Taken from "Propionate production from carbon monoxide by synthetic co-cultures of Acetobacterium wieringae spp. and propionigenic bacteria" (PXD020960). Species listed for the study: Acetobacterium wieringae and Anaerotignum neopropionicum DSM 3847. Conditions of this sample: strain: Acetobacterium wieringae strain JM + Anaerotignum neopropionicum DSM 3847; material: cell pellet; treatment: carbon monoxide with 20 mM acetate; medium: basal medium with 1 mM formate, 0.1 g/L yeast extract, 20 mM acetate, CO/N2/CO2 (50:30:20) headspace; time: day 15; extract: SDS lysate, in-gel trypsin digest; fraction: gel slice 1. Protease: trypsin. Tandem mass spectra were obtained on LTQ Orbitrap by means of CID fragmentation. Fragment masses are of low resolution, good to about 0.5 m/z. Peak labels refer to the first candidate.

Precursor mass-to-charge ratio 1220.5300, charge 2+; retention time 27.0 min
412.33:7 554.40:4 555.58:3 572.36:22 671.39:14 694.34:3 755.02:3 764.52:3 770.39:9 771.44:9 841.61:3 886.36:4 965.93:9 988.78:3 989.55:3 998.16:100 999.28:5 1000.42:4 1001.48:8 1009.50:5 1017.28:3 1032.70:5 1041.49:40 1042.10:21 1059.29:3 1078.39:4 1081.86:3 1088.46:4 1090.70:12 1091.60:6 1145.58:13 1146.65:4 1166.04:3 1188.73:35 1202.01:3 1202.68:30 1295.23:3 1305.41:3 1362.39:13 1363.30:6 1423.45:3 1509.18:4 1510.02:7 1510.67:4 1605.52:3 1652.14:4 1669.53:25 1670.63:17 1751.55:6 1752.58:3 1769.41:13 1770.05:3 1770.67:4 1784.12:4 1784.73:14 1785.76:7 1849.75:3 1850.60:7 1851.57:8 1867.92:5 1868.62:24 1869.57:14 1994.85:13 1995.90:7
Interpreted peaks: y18^2 998.16, y19^2 1041.49, y15 1669.53, b17 1868.62, y5 572.36, b17 M+1 1869.57, y6 671.39, y16 1784.73, y18 1994.85, y11 1145.58, b7 771.44, y7 770.39, y9 1001.48, y4 412.33, y18 M+1 1995.90, y16 M+1 1785.76, b9 1078.39, y10 1088.46, y5-H2O 554.40, y11 M+1 1146.65, y8 841.61
Sequences that fit:
- MQVSPLDC(cam)M(ox)GC(cam)GSC(cam)AVVC(cam)PAPK [90%]
Modifications: carbamidomethylation on C8, oxidation on M9, carbamidomethylation on C11, carbamidomethylation on C14 and carbamidomethylation on C18 | Calculated monoisotopic mass: 2439.0183 Da | Mass error: +11.1 ppm | Matched intensity: 54% | Backbone bonds with an ion: 13 of 21 | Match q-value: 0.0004 | Organism: Anaerotignum neopropionicum | Precursor neutral mass: 2439.045 Da